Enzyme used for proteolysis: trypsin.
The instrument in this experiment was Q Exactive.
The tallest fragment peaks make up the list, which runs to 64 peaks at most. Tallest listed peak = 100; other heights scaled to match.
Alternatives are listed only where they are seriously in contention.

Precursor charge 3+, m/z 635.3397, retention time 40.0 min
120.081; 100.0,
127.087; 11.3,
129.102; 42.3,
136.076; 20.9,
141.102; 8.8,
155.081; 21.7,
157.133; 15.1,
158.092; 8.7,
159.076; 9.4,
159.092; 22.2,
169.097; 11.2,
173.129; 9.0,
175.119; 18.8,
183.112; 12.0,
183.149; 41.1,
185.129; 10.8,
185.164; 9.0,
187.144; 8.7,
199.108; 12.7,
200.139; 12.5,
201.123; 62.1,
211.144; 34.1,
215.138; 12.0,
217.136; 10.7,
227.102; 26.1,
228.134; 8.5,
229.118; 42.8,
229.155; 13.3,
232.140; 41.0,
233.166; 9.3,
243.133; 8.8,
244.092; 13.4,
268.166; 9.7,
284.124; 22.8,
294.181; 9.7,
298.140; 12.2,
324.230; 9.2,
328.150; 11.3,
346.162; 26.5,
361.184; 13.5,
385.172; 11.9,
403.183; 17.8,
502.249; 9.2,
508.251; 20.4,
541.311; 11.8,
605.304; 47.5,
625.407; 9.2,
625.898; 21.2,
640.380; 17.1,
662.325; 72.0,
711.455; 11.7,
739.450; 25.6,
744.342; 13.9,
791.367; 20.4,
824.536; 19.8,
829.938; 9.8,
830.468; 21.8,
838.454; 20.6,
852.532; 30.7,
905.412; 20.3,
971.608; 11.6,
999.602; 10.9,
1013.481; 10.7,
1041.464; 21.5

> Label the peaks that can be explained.
y1 +R: 175.119
y2 +G: 232.140
y3 +E: 361.184
y4 +F: 508.251
y5 +P: 605.304
y6 +G: 662.325
y7 +E: 791.367
y8 +N: 905.412
y15 2+: 838.454
b2 +VE: 229.118
b5 +VGR: 541.311
b6 +V: 640.380
b7 +V: 739.450
b8 +L: 852.532
b9 +F: 999.602
y1-NH3: 158.092
y15-NH3 2+: 829.938
a2: 201.123
a7: 711.455
a8: 824.536
a9: 971.608
int GP-CO: 127.087
int GP: 155.081
int NE: 244.092
int EGP: 284.124
imm F: 120.081

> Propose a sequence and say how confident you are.
1. VEVGRVVLFNEGPFEGR, confident

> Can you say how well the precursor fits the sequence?
m/z (calc) = 635.3390; error = +1.1 ppm.

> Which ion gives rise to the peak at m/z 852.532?
Peak m/z 852.532 -> b8: the first 8 residues (VEVGRVVL), charge 1+.